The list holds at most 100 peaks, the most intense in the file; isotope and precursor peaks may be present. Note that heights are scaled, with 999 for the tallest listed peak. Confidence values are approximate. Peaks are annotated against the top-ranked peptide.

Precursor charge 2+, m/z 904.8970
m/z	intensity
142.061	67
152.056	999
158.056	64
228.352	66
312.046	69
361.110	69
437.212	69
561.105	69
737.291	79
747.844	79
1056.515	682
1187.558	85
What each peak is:
y8	1056.515
y9	1187.558
Best hit: EFSEEMPDLVMYYR (0.60)
Observed mass: 1807.779 Da

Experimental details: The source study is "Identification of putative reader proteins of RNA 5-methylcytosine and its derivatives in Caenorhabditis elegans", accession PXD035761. The biological material was derived from Caenorhabditis elegans. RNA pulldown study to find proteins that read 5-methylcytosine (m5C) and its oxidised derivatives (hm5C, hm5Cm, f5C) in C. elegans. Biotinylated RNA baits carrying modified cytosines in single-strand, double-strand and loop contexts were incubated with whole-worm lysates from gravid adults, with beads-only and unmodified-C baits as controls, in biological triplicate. The sample: material: whole worm lysate, RNA bait pulldown; time: gravid adult; medium: NGM plates with E. coli HB101. The protease used was trypsin. Instrument of acquisition: Q Exactive. Fragment peaks have been charge-reduced to 1+ wherever their charge could be determined.